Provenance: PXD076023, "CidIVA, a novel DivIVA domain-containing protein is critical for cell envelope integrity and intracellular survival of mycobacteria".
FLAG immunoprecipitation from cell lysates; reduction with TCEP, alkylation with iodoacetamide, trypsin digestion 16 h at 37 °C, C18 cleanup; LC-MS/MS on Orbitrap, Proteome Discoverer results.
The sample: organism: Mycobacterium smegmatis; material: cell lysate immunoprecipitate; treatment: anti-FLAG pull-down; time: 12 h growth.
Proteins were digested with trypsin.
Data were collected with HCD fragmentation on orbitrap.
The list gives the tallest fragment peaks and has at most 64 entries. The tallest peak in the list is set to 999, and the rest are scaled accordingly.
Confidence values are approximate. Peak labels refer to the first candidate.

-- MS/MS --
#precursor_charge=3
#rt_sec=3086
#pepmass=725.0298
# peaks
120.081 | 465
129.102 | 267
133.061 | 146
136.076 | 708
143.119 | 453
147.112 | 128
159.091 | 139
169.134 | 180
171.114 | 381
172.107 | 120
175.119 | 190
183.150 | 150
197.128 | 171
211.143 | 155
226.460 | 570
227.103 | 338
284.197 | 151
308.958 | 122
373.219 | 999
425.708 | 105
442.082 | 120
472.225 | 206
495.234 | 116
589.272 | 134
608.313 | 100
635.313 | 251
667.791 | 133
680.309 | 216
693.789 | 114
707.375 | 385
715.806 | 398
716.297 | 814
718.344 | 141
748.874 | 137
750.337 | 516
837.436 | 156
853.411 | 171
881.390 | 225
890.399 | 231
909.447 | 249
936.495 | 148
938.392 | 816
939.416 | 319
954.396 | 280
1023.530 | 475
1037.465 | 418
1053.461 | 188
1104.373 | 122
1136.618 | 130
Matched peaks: y1+ +R at 175.119, y3+ +PT at 373.219, y5+ +FD at 635.313, y6+ +D at 750.337, y7+ +M at 881.390, y8+ +G at 938.392, y9+ +V at 1037.465, b2+ +AV at 171.114, b3+ +L at 284.197, b11+ at 1023.530, b12+ +I at 1136.618, a2+ at 143.119, int(LP-CO) at 183.150, int(LP) at 211.143, int(PIM[Oxidation]N) at 472.225, imm. F at 120.081
Shortlist:
1. AVLPIM[Oxidation]NPGGGIVGMDFDPTR (confidence 0.95)
PTMs: oxidation on M6; Bonds covered: 10 of 20; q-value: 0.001